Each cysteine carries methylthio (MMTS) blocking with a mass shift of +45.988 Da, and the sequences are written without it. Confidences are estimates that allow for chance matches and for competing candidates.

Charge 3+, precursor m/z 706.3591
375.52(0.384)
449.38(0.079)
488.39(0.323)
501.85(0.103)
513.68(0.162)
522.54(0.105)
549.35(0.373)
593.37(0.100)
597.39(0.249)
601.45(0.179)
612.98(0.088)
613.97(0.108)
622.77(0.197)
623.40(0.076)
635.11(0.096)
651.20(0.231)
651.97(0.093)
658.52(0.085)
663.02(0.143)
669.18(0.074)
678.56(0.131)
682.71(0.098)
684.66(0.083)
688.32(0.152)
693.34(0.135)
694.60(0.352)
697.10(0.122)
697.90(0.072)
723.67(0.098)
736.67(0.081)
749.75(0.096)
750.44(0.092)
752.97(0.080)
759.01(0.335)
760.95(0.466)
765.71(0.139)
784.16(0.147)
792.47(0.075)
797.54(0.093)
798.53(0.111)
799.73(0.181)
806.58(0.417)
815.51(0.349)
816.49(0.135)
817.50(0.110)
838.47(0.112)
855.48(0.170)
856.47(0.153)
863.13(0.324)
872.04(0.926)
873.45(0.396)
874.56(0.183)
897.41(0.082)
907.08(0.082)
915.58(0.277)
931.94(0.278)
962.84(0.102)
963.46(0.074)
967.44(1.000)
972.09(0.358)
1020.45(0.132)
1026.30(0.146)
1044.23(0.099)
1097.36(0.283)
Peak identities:
- y3 +SLR, 375.52
- y4 +L, 488.39
- y5 +I, 601.45
- y8 +GNT, 873.45
- y9 +F, 1020.45
- b6, 669.18
- b8 +DL, 897.41
- b8++, 449.38
- b9 +E, 1026.30
- b9++, 513.68
- b10 +A, 1097.36
- b10++, 549.35
- b11++ +F, 622.77
- b14++ +GNT, 759.01
- b15++ +I, 815.51
- b16++ +L, 872.04
- b17++ +S, 915.58
- b18++ +L, 972.09
- y7-H2O, 798.53
- b11-H2O++, 613.97
- b15-H2O++, 806.58
- b16-H2O++, 863.13
- b12++ or b6-H2O, 651.20
- y8 13C, 874.56
Peptide candidates:
1) HEALMSDLEAFGNTILSLR, 99%
Modified residues: none
Molecular formula: C92H149N25O30S
Calculated mass: 2116.0623 Da
Precursor mass error: -3.2 ppm
Protein match: SH3 domain-containing protein (BEMITA_LOCUS3371, A0A9P0CBB6)
Location: 1015-1033
Protein's organism: Bemisia tabaci

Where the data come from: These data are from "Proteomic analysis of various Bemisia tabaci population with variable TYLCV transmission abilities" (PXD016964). Material from Bemisia tabaci was analysed. Recorded for this sample: material: whole adult insects; medium: cotton seedlings. Cleaved with trypsin. Instrument for these spectra: LTQ Orbitrap Velos. Fragments were measured at unit resolution, so match them within 0.5 m/z.